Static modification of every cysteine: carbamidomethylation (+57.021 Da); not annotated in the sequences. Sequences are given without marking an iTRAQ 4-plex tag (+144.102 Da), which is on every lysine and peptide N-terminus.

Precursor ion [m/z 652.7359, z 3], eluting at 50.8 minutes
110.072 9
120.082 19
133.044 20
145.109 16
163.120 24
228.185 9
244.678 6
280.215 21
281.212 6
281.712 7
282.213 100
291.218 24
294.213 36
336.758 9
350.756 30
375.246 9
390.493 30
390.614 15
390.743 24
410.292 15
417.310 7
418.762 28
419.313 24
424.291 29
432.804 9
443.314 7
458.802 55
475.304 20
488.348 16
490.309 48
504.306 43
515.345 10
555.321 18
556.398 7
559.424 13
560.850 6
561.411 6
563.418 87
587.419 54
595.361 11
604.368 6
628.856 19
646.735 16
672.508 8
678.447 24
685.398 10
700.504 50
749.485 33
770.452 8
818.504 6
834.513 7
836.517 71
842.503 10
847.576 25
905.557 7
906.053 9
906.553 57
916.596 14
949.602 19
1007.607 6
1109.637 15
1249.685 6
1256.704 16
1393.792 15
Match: KAVIFCLSADKK
Match confidence: highly likely
Modified residues: only the fixed ones; Molecular formula: C78[13C]12H154N20[15N]4O21S; Calculated mass: 1955.1725 Da; Error: +6.8 ppm; Explained intensity: 68%; Backbone bonds with an ion: 11 of 11; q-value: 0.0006; Protein: Destrin (DSTN, P60981); Position in protein: 34-45; Protein's organism: Homo sapiens; Neutral mass: 1955.186 Da; Order not shown by the fragments: none
Matched peaks:
- imm F, 120.082
- imm C(cam), 133.044
- whole tag, 145.109
- b2++, 244.678
- y2++, 282.213
- y1, 291.218
- b3++, 294.213
- b4++, 350.756
- y4++, 375.246
- b1, 417.310
- y5++, 418.762
- b5++, 424.291
- y6++, 475.304
- b2, 488.348
- b6++, 504.306
- y7++, 555.321
- a3, 559.424
- b7++, 560.850
- y2, 563.418
- b3, 587.419
- b8-H2O++, 595.361
- b8++, 604.368
- y8++, 628.856
- parent-H2O+++, 646.735
- a4, 672.508
- y3, 678.447
- y9++, 685.398
- b4, 700.504
- y4, 749.485
- y11++, 770.452
- y5-H2O, 818.504
- y5, 836.517
- b5, 847.576
- y6, 949.602
- b6, 1007.607
- y7, 1109.637
- y8, 1256.704
- b10, 1393.792

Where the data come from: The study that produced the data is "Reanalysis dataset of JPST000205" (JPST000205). The material is from Homo sapiens. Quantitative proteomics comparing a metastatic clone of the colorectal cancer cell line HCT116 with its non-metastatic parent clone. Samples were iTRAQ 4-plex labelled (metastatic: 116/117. Conditions of this sample: strain: HCT116; material: cells; health: colorectal cancer; itraq mix: metastatic clone (116, 117) vs non-metastatic parent clone (114, 115). For digestion, trypsin was used. Instrument of acquisition: LTQ Orbitrap Velos.